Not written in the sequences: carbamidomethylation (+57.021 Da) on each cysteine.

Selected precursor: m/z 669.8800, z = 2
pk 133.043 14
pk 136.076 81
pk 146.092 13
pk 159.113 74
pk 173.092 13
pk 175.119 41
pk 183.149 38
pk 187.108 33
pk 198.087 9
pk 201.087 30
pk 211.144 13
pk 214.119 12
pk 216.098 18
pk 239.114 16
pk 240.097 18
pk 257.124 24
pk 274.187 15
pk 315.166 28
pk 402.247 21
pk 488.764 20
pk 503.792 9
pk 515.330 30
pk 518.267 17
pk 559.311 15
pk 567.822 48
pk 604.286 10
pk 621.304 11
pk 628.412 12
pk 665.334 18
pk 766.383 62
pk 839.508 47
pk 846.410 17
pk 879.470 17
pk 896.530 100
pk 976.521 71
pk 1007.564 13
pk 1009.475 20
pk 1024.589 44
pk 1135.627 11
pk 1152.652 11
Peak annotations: 159.113 -> a(2), 175.119 -> y(1), 187.108 -> b(2), 257.124 -> int. QQ, 274.187 -> y(2), 315.166 -> b(3), 402.247 -> y(3), 515.330 -> y(4), 628.412 -> y(5), 839.508 -> y(7), 896.530 -> y(8), 1007.564 -> y(9)-17, 1024.589 -> y(9), 1135.627 -> y(10)-17, 1152.652 -> y(10)
First choice: SVQQGPNLLQVR (firm)
Mods: none
Calculated monoisotopic mass: 1337.7415 Da
Protein match: Transmembrane and immunoglobulin domain-containing protein 2 (TMIGD2, Q96BF3)
Residues: 24-35
Protein's organism: Homo sapiens

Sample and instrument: The sample derives from Homo sapiens. Conditions of this sample: material: urine; clinical group: healthy; extract: protein fraction (ultrafiltration retentate, digested); fraction: fraction 3-5; method: LC-MS/MS, Q Exactive. Fragmentation type: HCD.